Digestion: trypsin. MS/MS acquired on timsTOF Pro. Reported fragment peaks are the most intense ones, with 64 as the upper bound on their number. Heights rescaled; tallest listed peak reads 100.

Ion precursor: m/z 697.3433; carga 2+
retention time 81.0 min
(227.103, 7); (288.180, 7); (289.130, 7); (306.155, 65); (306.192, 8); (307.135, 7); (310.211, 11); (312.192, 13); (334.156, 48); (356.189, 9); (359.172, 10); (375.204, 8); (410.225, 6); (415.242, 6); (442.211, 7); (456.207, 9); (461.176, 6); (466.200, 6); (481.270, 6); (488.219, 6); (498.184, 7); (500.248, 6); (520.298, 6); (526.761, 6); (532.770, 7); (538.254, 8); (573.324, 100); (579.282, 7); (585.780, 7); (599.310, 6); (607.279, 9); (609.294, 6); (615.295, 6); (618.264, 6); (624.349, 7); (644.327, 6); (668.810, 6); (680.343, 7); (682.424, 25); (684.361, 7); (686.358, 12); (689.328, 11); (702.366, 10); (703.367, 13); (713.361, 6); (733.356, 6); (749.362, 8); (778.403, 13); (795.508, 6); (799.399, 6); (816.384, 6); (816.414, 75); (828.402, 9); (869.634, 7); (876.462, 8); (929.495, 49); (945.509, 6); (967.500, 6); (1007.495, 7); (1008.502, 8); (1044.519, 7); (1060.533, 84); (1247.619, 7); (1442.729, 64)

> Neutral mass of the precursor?
1392.672 Da; that is (m/z − 1.00728) times 2.

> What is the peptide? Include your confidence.
  FWMLNEPEISK | confident

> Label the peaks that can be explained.
227.103 [internal EP], 334.156 [b2], 359.172 [internal MLN], 488.219 [internal MLNE], 573.324 [y5], 615.295 [y10-NH3(2+)], 684.361 [y6-H2O], 702.366 [y6], 816.414 [y7], 929.495 [y8], 1060.533 [y9]

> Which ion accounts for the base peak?
m/z 573.324 is labelled y5, which refers to the last 5 residues (PEISK), charge 1+.

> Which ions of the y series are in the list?
y5, y6, y7, y8 and y9.

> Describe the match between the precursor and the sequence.
From the calculated m/z, 697.3447, an error of -2.0 ppm follows.

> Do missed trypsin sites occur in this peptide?
No missed sites.